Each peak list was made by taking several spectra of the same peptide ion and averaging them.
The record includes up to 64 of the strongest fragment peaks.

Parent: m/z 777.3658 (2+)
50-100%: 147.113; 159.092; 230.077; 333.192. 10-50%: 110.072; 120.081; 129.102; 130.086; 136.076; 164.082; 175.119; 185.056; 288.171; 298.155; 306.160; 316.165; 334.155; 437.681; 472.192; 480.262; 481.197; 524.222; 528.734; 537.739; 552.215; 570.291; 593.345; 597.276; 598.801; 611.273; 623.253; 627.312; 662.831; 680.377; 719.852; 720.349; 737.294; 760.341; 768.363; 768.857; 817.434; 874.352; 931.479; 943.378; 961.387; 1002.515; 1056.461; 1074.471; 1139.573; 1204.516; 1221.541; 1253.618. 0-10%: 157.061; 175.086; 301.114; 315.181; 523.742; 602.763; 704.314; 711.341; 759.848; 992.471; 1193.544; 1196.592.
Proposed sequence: N(deam)NAGGHANHSLFWK
Est. probability: 75%
Competing matches: NN(deam)AGGHANHSLFWK (25%)
These differ only in where the modification sits.
Fragment assignments, assuming the first: Imm-H 110.072 | Imm-F 120.081 | y1-H2O 129.102 | y1-NH3 130.086 | y1 147.113 | Imm-W 159.092 | b2 230.077 | b3 301.114 | internal FW-CO 306.160 | y2-H2O 315.181 | y2-NH3 316.165 | y2 333.192 | internal FW 334.155 | b9^2 437.681 | b10-H2O^2 472.192 | y3 480.262 | b10^2 481.197 | a6 524.222 | b11-H2O^2 528.734 | b11^2 537.739 | b6 552.215 | y9^2 570.291 | y4 593.345 | y10^2 598.801 | b12-NH3^2 602.763 | b12^2 611.273 | b7 623.253 | y11^2 627.312 | y12^2 662.831 | y5 680.377 | b13^2 704.314 | y13-NH3^2 711.341 | y13^2 719.852 | y13^2 13C 720.349 | b8 737.294 | p-H2O^2 768.363 | p-NH3^2 768.857 | y6 817.434 | b9 874.352 | y7 931.479 | b10-H2O 943.378 | b10 961.387 | y8 1002.515 | b11-H2O 1056.461 | b11 1074.471 | y9 1139.573 | a12 1193.544 | y10 1196.592 | b12-NH3 1204.516 | b12 1221.541 | y11 1253.618

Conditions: The sample material stems from Escherichia coli. The spectra were recorded with HCD fragmentation.